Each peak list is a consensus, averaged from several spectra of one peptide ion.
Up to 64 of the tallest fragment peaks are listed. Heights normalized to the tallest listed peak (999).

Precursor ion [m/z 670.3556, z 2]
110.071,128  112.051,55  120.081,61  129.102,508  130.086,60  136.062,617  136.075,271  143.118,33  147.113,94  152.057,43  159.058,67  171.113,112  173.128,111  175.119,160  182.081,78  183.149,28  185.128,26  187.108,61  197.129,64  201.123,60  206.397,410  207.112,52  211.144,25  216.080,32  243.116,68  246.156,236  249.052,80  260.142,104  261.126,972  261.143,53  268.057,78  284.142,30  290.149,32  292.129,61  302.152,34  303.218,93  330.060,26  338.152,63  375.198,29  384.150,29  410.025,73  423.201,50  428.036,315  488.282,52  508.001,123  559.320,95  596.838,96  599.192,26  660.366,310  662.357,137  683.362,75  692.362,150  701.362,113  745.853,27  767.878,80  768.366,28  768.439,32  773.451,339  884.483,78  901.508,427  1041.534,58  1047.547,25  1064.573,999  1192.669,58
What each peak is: y1 +R 175.12 | y2 +A 246.16 | y3 +E 375.20 | y4 +L 488.28 | y5 +A 559.32 | y6 +T 660.37 | y7 +L 773.45 | y8 +Q 901.51 | y9 +Y 1064.57 | y10 +K 1192.67 | y10++ 596.84 | y8-NH3 884.48 | y9-NH3 1047.55 | immonium Y 136.08
Top candidate: M[Oxidation]KYQLTALEAR 99%
PTMs: oxidation on M1 | Order taken from the database: none

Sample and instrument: Material from Escherichia coli was analysed. Fragmentation mode: HCD.